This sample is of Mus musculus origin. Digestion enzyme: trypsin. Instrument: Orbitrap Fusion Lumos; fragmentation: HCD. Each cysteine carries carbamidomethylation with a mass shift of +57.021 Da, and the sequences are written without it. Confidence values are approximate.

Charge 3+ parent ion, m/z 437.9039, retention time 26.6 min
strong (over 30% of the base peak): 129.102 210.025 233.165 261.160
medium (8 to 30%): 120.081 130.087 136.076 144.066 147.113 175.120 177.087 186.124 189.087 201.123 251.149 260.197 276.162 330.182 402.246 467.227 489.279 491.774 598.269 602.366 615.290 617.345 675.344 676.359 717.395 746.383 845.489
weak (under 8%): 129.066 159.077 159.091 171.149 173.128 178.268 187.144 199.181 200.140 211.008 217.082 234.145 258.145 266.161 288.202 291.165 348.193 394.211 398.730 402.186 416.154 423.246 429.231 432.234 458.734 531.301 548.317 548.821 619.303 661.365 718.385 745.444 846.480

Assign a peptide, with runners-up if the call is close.
* DTLHKDLSNIR, probability 99%

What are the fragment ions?
175.120 (y1), 189.087 (a2), 217.082 (b2), 288.202 (y2), 402.246 (y3), 423.246 (y7(2+)), 432.234 (prec-NH3(3+)), 467.227 (b4), 489.279 (y4), 491.774 (y8(2+)), 548.317 (y9(2+)), 548.821 (y9(2+) iso1), 602.366 (y5), 717.395 (y6), 845.489 (y7)